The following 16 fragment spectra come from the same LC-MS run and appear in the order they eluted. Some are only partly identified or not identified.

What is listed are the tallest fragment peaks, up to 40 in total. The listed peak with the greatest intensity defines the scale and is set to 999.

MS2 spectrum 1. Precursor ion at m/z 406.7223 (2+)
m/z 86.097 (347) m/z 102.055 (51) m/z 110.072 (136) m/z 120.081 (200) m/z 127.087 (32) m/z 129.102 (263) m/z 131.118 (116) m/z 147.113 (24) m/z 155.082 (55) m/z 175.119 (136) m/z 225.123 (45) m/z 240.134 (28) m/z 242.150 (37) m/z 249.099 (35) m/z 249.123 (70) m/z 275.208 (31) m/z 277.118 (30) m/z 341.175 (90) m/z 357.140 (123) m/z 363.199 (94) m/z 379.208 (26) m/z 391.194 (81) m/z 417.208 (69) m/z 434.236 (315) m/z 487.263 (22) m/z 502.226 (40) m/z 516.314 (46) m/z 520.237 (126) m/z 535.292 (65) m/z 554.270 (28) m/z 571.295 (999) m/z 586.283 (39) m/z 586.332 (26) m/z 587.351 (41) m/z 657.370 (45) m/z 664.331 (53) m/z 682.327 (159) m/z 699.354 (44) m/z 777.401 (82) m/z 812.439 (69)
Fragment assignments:
m/z 175.12: y1 +R
m/z 363.20: y3 +TS
m/z 434.24: y4 +A
m/z 571.30: y5 +H
m/z 699.35: y6 +Q
m/z 242.15: b2 +LQ
m/z 379.21: b3 +H
m/z 417.21: y4-17
m/z 554.27: y5-17
m/z 682.33: y6-17
m/z 341.18: y6-18(2+)
m/z 225.12: b2-17
m/z 812.44: prec
m/z 86.10: imm L/I
m/z 110.07: imm H
Putative IDs:
1) LQHATSR (firm, 99%)
Monoisotopic mass: 811.4300 Da
Termini: one end was not made by the enzyme

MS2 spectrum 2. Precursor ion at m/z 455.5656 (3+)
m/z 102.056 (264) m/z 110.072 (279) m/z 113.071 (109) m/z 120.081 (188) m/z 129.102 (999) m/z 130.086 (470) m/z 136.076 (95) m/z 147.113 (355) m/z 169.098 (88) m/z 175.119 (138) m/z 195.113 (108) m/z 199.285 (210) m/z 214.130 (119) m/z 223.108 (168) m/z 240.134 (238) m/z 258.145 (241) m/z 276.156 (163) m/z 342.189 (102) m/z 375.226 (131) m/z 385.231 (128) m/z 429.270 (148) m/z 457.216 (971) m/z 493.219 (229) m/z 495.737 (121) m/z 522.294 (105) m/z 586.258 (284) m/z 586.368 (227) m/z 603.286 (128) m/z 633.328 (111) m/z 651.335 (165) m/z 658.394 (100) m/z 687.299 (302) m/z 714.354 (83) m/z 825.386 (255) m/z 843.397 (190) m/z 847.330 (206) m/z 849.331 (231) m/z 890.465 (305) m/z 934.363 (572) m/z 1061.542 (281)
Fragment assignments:
m/z 147.11: y1 +K
m/z 276.16: y2 +E
m/z 375.23: y3 +V
m/z 522.29: y4 +F
m/z 651.34: y5 +E
m/z 214.13: b2 +GR
m/z 342.19: b3 +Q
m/z 457.22: b4 +N(+0.98)
m/z 586.26: b5 +E
m/z 714.35: b6 +K
m/z 843.40: b7 +E
m/z 495.74: b8(2+) +F
m/z 129.10: y1-18
m/z 130.09: y1-17
m/z 258.15: y2-18
m/z 633.33: y5-18
m/z 890.47: y7-18
m/z 825.39: b7-18
m/z 102.06: imm E
m/z 120.08: imm F
Putative IDs:
1) GRQN(+0.98)EKEFVEK (firm, 98%)
Monoisotopic mass: 1363.6732 Da

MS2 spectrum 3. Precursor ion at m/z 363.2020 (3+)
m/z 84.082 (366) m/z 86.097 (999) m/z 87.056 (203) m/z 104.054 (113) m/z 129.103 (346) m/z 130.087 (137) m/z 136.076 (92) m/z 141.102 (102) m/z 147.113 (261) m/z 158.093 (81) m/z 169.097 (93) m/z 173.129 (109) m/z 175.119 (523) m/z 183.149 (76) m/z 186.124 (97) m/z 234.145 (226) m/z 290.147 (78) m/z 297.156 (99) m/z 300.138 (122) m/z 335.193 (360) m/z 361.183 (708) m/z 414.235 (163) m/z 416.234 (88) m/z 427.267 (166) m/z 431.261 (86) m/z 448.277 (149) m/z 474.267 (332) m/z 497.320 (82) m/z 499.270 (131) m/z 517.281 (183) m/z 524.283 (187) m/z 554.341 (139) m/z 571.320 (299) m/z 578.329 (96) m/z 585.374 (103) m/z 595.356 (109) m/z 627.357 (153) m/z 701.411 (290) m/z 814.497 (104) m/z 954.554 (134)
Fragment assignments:
m/z 175.12: y1 +R
m/z 290.15: y2 +D
m/z 361.18: y3 +A
m/z 474.27: y4 +L
m/z 571.32: y5 +P
m/z 416.23: b3 +MK(+57.02)V
m/z 517.28: b4 +T
m/z 158.09: y1-17
m/z 300.14: b2-17
m/z 499.27: b4-18
m/z 86.10: imm L/I
m/z 104.05: imm M
Putative IDs:
1) MK(+57.02)VTPLADR (tentative, 45%)
2) (+57.02)-MKVTPLADR (speculative, 25%)
3) something unlisted (speculative, 30%)
The fragments leave the site open.

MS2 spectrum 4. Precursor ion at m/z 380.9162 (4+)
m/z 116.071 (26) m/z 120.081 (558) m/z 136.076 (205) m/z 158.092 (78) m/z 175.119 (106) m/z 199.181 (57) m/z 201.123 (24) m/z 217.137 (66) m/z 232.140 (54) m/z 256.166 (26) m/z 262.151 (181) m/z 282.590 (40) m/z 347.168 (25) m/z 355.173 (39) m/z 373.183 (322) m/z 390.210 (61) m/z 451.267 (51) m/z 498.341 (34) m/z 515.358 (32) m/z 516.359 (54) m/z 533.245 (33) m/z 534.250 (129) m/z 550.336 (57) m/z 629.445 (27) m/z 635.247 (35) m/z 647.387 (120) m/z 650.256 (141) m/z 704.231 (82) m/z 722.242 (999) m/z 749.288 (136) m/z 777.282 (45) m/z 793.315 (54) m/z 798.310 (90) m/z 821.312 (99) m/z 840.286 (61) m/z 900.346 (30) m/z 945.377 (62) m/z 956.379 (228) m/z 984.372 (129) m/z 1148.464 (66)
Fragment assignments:
m/z 175.12: y1 +R
m/z 262.15: y2 +S
m/z 390.21: y3 +Q
m/z 722.24: b7
m/z 821.31: b8 +V
m/z 984.37: b9 +Y
m/z 158.09: y1-17
m/z 373.18: y3-17
m/z 704.23: b7-18
m/z 793.32: a8
m/z 956.38: a9
m/z 120.08: imm F
m/z 136.08: imm Y
Putative IDs:
1) GTAQNPDVYFQSR with a calcium ion in place of two protons (+37.947 Da) (unlocalised) (good, 90%)

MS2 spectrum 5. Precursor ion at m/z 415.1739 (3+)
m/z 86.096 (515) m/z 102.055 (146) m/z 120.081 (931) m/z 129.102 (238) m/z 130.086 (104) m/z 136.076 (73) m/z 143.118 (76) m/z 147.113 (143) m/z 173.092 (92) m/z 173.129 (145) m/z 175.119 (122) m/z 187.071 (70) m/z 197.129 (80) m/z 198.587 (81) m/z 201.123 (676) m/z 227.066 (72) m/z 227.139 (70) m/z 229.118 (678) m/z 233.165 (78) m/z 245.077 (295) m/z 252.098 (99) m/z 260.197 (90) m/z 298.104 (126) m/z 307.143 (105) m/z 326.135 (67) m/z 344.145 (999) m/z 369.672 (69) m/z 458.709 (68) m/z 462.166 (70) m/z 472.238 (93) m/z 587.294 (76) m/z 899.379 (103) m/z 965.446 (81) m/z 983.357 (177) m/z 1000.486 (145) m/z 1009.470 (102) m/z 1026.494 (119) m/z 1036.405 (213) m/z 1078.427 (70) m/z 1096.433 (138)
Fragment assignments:
m/z 175.12: y1 +R
m/z 587.29: y4 +PWE
m/z 983.36: y7 +NED(+37.95)
m/z 1096.43: y8 +L
m/z 472.24: y3-18
m/z 1078.43: y8-18
m/z 233.17: a2
m/z 86.10: imm L/I
m/z 102.06: imm E
m/z 120.08: imm F
Putative IDs:
1) FLNEDPWER plus a calcium ion in place of two protons (+37.947 Da), site not determined (tentative, 60%)
2) something unlisted (tentative, 40%)

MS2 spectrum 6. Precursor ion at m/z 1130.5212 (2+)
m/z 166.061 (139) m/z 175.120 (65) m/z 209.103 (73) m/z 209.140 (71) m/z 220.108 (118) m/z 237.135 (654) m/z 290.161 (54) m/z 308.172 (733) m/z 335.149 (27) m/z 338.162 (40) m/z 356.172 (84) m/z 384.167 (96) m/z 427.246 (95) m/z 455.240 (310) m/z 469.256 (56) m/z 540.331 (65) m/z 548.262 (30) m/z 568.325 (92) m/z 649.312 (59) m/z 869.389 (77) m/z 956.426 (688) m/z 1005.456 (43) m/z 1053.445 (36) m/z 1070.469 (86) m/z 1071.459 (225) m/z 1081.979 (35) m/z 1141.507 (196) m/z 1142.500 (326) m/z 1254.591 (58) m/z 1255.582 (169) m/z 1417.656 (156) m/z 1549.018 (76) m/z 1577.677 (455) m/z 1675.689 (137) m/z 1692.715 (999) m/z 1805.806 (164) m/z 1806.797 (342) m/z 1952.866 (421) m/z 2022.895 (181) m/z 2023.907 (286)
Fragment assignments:
m/z 175.12: y1 +R
m/z 335.15: y2 +C(+57.02)
m/z 548.26: y4 +NV
m/z 649.31: y5 +T
m/z 869.39: y7 +GY
m/z 956.43: y8 +S
m/z 1070.47: y9 +N
m/z 1141.51: y10 +A
m/z 1254.59: y11 +I
m/z 1417.66: y12 +Y
m/z 1577.68: y13 +C(+57.02)
m/z 1692.72: y14 +N(+0.98)
m/z 1805.81: y15 +I
m/z 1952.87: y16 +F
m/z 2023.91: y17 +A
m/z 237.14: b2 +VH
m/z 308.17: b3 +A
m/z 455.24: b4 +F
m/z 568.33: b5 +I
m/z 1053.45: y9-17
m/z 1675.69: y14-17
m/z 290.16: b3-18
m/z 209.14: a2
m/z 427.25: a4
m/z 540.33: a5
m/z 209.10: internal-HA
m/z 356.17: internal-HAF
m/z 469.26: internal-HAFI
m/z 1806.80: y15+i
Putative IDs:
1) VHAFIN(+0.98)C(+57.02)YIANSGYTNVC(+57.02)R (good, 95%)
Monoisotopic mass: 2259.0201 Da

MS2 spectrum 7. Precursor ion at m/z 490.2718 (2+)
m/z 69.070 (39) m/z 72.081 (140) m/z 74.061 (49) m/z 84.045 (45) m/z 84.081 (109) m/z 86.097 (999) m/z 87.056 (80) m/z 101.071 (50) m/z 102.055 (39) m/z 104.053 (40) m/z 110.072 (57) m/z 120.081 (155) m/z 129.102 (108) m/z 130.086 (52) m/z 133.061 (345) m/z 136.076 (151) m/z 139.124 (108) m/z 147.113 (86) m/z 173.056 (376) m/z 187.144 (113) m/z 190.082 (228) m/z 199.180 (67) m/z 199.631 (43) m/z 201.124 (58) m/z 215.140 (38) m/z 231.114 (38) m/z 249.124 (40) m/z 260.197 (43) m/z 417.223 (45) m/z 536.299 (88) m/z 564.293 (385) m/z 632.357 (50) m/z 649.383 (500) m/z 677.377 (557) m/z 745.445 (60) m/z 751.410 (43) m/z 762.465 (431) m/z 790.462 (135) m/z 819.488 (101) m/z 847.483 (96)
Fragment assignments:
m/z 133.06: y1 +N
m/z 190.08: y2 +G
m/z 417.22: b3 +RPY
m/z 564.29: b4 +F
m/z 677.38: b5 +I
m/z 790.46: b6 +I
m/z 847.48: b7 +G
m/z 173.06: y2-17
m/z 536.30: a4
m/z 649.38: a5
m/z 762.47: a6
m/z 819.49: a7
m/z 86.10: imm L/I
m/z 87.06: imm N
m/z 120.08: imm F
m/z 136.08: imm Y
Putative IDs:
1) RPYFIIGN (firm, 98%)
Monoisotopic mass: 978.5287 Da
Termini: one end was not made by the enzyme

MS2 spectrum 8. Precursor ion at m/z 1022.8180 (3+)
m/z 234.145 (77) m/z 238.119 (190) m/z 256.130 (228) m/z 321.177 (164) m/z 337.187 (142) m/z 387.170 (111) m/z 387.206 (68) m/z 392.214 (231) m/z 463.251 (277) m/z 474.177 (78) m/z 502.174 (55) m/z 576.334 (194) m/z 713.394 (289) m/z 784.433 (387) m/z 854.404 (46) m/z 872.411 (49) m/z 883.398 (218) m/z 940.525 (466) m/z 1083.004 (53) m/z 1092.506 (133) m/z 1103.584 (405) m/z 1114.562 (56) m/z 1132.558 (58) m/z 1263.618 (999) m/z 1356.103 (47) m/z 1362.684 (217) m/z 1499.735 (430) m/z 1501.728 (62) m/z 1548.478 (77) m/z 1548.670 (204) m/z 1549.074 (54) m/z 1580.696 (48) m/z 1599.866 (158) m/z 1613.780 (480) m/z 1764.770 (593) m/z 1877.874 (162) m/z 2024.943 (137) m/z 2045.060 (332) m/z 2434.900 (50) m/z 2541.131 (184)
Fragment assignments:
m/z 234.15: y2 +SK
m/z 321.18: y3 +S
m/z 392.21: y4 +A
m/z 463.25: y5 +A
m/z 576.33: y6 +L
m/z 713.39: y7 +H
m/z 784.43: y8 +A
m/z 940.53: y10 +GV
m/z 1103.58: y11 +Y
m/z 1263.62: y12 +C(+57.02)
m/z 1362.68: y13 +V
m/z 1499.74: y14 +H
m/z 1613.78: y15 +N
m/z 1764.77: y16 +C(+47.98)
m/z 1877.87: y17 +I
m/z 2024.94: y18 +F
m/z 1083.00: y20-18(2+)
m/z 1356.10: y26-17(2+)
m/z 238.12: internal-PAS-18
m/z 256.13: internal-PAS
m/z 502.17: internal-C(+47.98)NHV
Putative IDs:
1) GIPASVSNSAGTFIC(+47.98)NHVC(+57.02)YGVAHLAASSK (good, 85%)
2) something unlisted (speculative, 15%)
Monoisotopic mass: 3065.4335 Da

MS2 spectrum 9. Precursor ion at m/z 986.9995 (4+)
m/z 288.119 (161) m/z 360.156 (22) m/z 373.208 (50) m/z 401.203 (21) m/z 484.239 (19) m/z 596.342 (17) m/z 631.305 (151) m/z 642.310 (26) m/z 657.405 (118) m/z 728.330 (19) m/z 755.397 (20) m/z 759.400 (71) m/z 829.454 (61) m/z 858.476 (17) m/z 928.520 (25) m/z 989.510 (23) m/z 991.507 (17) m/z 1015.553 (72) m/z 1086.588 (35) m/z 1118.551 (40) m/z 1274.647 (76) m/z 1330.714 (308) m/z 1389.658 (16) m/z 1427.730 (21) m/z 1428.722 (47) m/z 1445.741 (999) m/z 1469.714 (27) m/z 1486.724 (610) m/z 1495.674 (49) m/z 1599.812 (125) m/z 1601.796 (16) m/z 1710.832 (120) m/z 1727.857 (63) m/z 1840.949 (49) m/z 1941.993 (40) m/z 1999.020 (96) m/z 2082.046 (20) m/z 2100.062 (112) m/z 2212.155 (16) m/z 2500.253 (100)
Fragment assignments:
m/z 631.31: y6
m/z 759.40: y7 +K
m/z 858.48: y8 +V
m/z 989.51: y9 +M
m/z 1118.55: y10 +E
m/z 1274.65: y12 +GV
m/z 1389.66: y13 +D
m/z 1486.72: y14 +P
m/z 1599.81: y15 +L
m/z 1727.86: y16 +Q
m/z 1840.95: y17 +I
m/z 1941.99: y18 +T
m/z 1999.02: y19 +G
m/z 2100.06: y20 +T
m/z 1710.83: y16-17
m/z 991.51: y19-17(2+)
m/z 2082.05: y20-18
m/z 373.21: internal-ITGT
Putative IDs:
1) LSGYRPQFYFRTTDITGTIQLPDGVEMVKPGDNTK (good, 90%)
Monoisotopic mass: 3943.9778 Da
Termini: one end was not made by the enzyme

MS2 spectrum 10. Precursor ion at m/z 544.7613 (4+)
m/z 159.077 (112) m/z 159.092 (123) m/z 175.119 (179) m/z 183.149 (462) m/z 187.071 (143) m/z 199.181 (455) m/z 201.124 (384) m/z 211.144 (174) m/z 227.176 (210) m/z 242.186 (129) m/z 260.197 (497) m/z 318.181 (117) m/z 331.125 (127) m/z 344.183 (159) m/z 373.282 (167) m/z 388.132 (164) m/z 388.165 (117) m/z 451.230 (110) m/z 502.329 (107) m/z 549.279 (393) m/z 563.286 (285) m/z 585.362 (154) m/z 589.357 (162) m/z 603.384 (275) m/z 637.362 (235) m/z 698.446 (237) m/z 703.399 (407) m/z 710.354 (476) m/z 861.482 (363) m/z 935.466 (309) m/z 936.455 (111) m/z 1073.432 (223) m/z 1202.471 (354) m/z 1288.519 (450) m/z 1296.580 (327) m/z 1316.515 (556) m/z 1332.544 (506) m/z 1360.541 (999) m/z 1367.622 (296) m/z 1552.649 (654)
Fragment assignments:
m/z 260.20: y2 +IK
m/z 373.28: y3 +L
m/z 502.33: y4 +E
m/z 589.36: y5 +S
m/z 703.40: y6 +N
m/z 1367.62: y12
m/z 227.18: b2 +IL
m/z 1073.43: b9
m/z 1202.47: b10 +E
m/z 1360.54: b12 +TG
m/z 242.19: y2-18
m/z 199.18: a2
m/z 331.13: internal-NSE
Putative IDs:
1) ILSSC(+57.02)FTPEETGINSELIK + a potassium ion in place of a proton (+37.956 Da) (site open) (good, 90%)

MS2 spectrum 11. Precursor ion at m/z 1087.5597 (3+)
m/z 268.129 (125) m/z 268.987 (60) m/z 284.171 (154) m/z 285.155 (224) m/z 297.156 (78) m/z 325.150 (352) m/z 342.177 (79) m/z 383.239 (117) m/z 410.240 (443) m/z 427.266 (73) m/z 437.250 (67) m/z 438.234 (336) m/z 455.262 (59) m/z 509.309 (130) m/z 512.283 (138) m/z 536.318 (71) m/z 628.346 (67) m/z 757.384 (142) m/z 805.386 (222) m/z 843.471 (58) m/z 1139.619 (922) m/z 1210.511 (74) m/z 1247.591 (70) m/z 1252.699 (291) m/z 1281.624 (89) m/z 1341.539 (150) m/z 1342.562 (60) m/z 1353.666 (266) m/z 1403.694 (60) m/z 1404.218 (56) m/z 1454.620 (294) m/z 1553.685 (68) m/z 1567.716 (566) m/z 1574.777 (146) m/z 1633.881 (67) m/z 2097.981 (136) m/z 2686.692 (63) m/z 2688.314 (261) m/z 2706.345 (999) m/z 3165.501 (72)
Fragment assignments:
m/z 284.17: y2 +HK
m/z 383.24: y3 +V
m/z 512.28: y4 +E
m/z 843.47: y7 +FAI
m/z 1139.62: y10 +PAQ
m/z 1252.70: y11 +L
m/z 1633.88: y14 +HMI
m/z 2706.35: y24
m/z 1353.67: y24(2+)
m/z 285.16: b3 +QGV
m/z 342.18: b4 +G
m/z 455.26: b5 +I
m/z 2688.31: y24-18
m/z 268.13: b3-17
m/z 325.15: b4-17
m/z 437.25: b5-18
m/z 438.23: b5-17
m/z 536.32: b6-18
m/z 427.27: a5
m/z 297.16: internal-PAQ
m/z 410.24: internal-LPAQ
m/z 628.35: internal-PAQFAI
Putative IDs:
1) QGVGIVPVQGNIC(+57.02)SGC(+57.02)HMILPAQFAIEVHK at M+1 (good, 90%)
Monoisotopic mass: 3258.6464 Da

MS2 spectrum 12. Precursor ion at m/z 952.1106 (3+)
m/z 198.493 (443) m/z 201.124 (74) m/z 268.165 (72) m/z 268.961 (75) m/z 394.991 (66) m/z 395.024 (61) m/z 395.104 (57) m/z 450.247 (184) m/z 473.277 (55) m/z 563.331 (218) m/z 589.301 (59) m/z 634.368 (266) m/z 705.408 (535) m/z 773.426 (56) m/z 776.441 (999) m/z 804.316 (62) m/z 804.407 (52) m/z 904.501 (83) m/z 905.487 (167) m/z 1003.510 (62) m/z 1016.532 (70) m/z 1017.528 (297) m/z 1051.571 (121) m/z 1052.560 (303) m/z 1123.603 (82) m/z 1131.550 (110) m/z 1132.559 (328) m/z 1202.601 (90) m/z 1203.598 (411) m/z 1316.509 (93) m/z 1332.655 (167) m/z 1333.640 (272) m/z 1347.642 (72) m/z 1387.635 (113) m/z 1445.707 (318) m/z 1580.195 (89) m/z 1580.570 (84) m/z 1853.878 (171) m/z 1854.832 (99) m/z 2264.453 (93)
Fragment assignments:
m/z 450.25: y4
m/z 563.33: y5 +I
m/z 634.37: y6 +A
m/z 705.41: y7 +A
m/z 776.44: y8 +A
m/z 905.49: y9 +Q(+0.98)
m/z 1052.56: y10 +F
m/z 1123.60: y11 +A
m/z 268.17: b3-18
Putative IDs:
1) ATINDGQYHPVDSSDMAFQ(+0.98)AAAIGAFR (speculative, 35%)
2) ATIN(+0.98)DGQYHPVDSSDMAFQAAAIGAFR (speculative, 35%)
3) ATINDGQYHPVDSSDMAFQAAAIGAFR at M+1 (speculative, 10%)
4) ATINDGQ(+0.98)YHPVDSSDMAFQAAAIGAFR (speculative, 10%)

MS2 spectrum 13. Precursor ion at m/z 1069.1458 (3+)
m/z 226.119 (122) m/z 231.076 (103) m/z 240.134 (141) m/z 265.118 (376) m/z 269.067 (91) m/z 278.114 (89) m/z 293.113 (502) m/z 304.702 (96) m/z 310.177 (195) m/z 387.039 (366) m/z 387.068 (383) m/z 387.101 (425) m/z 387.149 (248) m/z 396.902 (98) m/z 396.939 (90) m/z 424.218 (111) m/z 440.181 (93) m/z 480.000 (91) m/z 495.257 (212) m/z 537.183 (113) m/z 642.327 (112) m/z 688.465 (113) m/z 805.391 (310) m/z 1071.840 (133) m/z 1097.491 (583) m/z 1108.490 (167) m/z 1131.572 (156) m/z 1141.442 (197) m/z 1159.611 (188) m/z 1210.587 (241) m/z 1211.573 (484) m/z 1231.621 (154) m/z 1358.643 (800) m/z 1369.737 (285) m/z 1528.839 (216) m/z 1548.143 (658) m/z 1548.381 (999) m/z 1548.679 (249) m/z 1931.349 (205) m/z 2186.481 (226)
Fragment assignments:
m/z 310.18: y2 +YK
m/z 424.22: y3 +N
m/z 495.26: y4 +A
m/z 642.33: y5 +F
m/z 805.39: y6 +Y
m/z 1097.49: y8 +YE
m/z 1210.59: y9 +L
m/z 293.11: b2 +YE
m/z 537.18: b4 +ED
m/z 1141.44: b9-17
m/z 265.12: a2
m/z 440.18: internal-EYF
Putative IDs:
1) YEEDKNTYDEAETEKFLYEYFANYK at M+3 (good, 90%)
Monoisotopic mass: 3201.3979 Da

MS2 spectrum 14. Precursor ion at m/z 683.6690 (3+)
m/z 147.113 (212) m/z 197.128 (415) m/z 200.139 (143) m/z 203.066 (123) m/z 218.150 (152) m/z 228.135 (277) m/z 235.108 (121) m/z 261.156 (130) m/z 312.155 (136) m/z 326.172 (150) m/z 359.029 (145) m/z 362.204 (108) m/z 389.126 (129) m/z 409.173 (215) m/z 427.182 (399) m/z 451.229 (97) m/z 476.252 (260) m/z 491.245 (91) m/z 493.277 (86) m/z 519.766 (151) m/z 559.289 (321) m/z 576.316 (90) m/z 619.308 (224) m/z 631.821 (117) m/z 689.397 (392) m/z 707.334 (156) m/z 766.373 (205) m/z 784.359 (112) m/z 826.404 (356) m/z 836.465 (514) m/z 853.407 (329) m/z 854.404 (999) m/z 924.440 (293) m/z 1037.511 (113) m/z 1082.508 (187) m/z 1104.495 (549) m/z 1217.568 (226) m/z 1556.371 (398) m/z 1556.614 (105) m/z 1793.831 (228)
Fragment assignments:
m/z 147.11: y1 +K
m/z 261.16: y2 +N
m/z 362.20: y3 +T
m/z 491.25: y4 +E
m/z 619.31: y5 +Q
m/z 766.37: y6 +F
m/z 853.41: y7 +S
m/z 924.44: y8 +A
m/z 1082.51: y10 +SA
m/z 1793.83: y16
m/z 707.33: b7
m/z 854.40: b8 +F
m/z 826.40: a8
Putative IDs:
1) AALNIDSFISAASFQETNK, carrying a sodium ion in place of a proton (+21.982 Da) at an undetermined site (good, 90%)

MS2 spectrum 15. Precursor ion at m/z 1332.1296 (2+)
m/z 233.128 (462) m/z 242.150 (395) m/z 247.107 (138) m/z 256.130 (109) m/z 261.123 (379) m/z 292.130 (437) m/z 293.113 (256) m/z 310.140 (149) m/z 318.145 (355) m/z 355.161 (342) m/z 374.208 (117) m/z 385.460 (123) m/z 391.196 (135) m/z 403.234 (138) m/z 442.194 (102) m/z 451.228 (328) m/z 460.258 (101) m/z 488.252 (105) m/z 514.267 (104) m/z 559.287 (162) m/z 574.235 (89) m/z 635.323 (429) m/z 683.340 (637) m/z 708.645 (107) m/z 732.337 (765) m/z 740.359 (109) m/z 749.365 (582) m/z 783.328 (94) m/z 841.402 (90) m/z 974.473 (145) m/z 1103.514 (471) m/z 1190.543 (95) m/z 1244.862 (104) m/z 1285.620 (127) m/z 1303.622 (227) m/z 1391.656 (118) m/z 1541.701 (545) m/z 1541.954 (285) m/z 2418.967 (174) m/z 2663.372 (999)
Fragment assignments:
m/z 310.14: y2 +QY
m/z 683.34: y5 +PYL
m/z 740.36: y6 +G
m/z 841.40: y7 +T
m/z 488.25: b4
m/z 635.32: b5 +F
m/z 749.37: b6 +N
m/z 974.47: b8 +PQ
m/z 1103.51: b9 +E
m/z 1190.54: b10 +S
m/z 1303.62: b11 +L
m/z 292.13: y2-18
m/z 293.11: y2-17
m/z 732.34: b6-17
m/z 1285.62: b11-18
m/z 460.26: a4
m/z 256.13: internal-TGP
m/z 318.15: internal-GPY
m/z 355.16: internal-PQE
m/z 374.21: internal-PYL
m/z 442.19: internal-PQES
Putative IDs:
1) KDMLFNPQESLSFNGNTGPYLQY (firm, 99%)
Monoisotopic mass: 2662.2374 Da
Termini: one end was not made by the enzyme

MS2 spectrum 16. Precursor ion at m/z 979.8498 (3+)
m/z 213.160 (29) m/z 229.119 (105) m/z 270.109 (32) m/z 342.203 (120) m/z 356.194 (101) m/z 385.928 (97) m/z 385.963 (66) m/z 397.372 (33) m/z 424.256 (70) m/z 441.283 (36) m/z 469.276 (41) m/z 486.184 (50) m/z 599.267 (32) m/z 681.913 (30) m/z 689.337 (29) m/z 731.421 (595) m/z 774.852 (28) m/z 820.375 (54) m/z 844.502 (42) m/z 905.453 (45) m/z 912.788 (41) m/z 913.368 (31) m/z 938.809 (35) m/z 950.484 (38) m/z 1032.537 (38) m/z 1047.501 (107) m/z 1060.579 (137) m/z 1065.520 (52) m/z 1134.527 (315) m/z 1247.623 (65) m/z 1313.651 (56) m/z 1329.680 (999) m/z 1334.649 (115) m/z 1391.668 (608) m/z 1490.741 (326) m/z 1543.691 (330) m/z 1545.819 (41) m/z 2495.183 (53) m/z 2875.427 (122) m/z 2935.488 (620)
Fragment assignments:
m/z 731.42: y7
m/z 844.50: y8 +I
m/z 1060.58: y10 +SE
m/z 1329.68: y13 +PGD
m/z 229.12: b2 +DI
m/z 342.20: b3 +L
m/z 1032.54: b9
m/z 270.11: internal-PGD
m/z 486.18: internal-PGDSE
m/z 599.27: internal-PGDSEI
Putative IDs:
1) DILIQTNYANVTFIPGDSEIPGFAALR at M+2 (good, 90%)
Monoisotopic mass: 2934.5127 Da

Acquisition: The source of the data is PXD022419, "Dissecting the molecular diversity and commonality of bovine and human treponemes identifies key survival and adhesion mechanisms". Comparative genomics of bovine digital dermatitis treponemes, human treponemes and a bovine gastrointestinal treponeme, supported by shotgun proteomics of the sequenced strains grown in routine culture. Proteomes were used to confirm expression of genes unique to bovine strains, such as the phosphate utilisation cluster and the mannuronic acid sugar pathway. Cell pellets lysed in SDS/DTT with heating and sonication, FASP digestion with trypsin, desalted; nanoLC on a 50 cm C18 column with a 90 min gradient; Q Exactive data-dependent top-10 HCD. Experimental condition: organism: Treponema phagedenis; material: cell pellet. The enzyme used for digestion was trypsin. Measured on Q Exactive.